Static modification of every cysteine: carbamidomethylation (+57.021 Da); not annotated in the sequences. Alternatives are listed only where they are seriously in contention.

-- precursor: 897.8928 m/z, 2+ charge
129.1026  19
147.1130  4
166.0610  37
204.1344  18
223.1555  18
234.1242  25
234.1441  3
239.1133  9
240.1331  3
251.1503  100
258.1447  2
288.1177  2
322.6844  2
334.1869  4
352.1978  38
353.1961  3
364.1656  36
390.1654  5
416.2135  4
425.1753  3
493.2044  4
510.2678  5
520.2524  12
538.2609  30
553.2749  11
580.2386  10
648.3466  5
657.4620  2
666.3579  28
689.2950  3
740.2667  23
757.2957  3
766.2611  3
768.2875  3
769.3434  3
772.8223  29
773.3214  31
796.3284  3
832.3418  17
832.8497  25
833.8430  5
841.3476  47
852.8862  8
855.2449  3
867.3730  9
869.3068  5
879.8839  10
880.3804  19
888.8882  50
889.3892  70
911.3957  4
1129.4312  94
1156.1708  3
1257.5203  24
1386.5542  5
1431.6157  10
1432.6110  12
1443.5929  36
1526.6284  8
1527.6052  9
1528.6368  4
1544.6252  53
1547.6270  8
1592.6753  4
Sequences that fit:
1. IHTGEKPYECSECGK (90%)
2. LHTGEKPYECSECGK (10%)
These differ only by I and L, which have the same mass.
Chemical formula: C74H115N21O27S2
Calculated mass: 1793.7713 Da
Error: -0.1 ppm
Cleavages seen: 13 of 14
Precursor neutral mass: 1793.771 Da
Fragment ions (best match): 251.1503 -> b2, 1129.4312 -> y9, 889.3892 -> p-NH3^2+, 1544.6252 -> y13, 888.8882 -> p-H2O^2+, 841.3476 -> y14^2+, 352.1978 -> b3, 364.1656 -> y3, 1443.5929 -> y12, 773.3214 -> y13^2+ isotope, 538.2609 -> b5, 772.8223 -> y13^2+, 666.3579 -> b6, 832.8497 -> y14-NH3^2+, 1257.5203 -> y10, 740.2667 -> y6, 129.1026 -> y1-H2O, 204.1344 -> y2, 223.1555 -> a2, 832.3418 -> y14-H2O^2+, 1432.6110 -> b12 isotope, 520.2524 -> b5-H2O, 580.2386 -> y5, 1431.6157 -> b12, 1527.6052 -> y13-NH3, 239.1133 -> internal HT, 1526.6284 -> y13-H2O, 869.3068 -> y7, 510.2678 -> a5, 390.1654 -> internal PYE, 1386.5542 -> y11, 648.3466 -> b6-H2O, 493.2044 -> y4, 334.1869 -> b3-H2O, 416.2135 -> internal TGEK, 147.1130 -> y1, 425.1753 -> internal HTGE, 240.1331 -> internal EK-H2O, 796.3284 -> b13^2+, 288.1177 -> internal TGE, 258.1447 -> internal EK

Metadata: Sampled organism(s): Homo sapiens. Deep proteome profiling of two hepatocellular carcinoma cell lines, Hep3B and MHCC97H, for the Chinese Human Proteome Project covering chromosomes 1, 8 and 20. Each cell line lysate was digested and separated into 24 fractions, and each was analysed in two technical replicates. Sample details: run type: fraction series; strain: Hep3B; material: cells; health: hepatocellular carcinoma; method: Q Exactive, data-dependent LC-MS/MS; fraction: fraction 18. Fragmentation used: HCD.